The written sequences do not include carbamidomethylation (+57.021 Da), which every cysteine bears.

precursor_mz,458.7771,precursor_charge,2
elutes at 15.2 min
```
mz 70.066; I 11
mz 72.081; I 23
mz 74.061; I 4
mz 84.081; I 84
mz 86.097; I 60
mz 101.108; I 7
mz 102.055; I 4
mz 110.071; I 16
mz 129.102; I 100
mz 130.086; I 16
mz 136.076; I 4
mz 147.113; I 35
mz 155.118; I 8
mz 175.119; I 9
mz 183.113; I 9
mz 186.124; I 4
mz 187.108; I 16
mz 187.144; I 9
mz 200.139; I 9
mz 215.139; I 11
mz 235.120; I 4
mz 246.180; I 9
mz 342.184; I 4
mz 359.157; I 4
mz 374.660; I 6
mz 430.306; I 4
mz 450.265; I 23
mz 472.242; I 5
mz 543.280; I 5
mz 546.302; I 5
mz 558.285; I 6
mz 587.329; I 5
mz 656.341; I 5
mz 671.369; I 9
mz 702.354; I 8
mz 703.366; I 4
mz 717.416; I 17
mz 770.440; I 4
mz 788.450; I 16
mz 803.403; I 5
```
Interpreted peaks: 147.11 (y(1)) | 246.18 (y(2)) | 430.31 (y(4)) | 717.42 (y(7)) | 788.45 (y(8)) | 200.14 (b(2)) | 558.29 (b(6)) | 671.37 (b(7)) | 770.44 (b(8)) | 129.10 (y(1)-H2O) | 130.09 (y(1)-NH3) | 183.11 (b(2)-NH3) | 235.12 (b(5)-H2O²⁺) | 101.11 (a(1)) | 450.27 (precursor-NH3²⁺) | 359.16 (internal ASAE) | 72.08 (Imm-V) | 84.08 (Imm-K-NH3) | 86.10 (Imm-L/I) | 102.06 (Imm-E)
Candidates, best first:
* KASAEALVK, probability 0.99
Formula: C40H73N11O13
Theoretical neutral mass: 915.5389 Da
Share of listed intensity explained: 76%
Cleavages seen: 6 of 8
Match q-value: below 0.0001

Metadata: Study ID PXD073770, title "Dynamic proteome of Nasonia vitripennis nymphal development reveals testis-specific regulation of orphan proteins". The sample analysed here came from Nasonia vitripennis. Cleaved with trypsin. The experiment used Q Exactive HF as its mass spectrometer.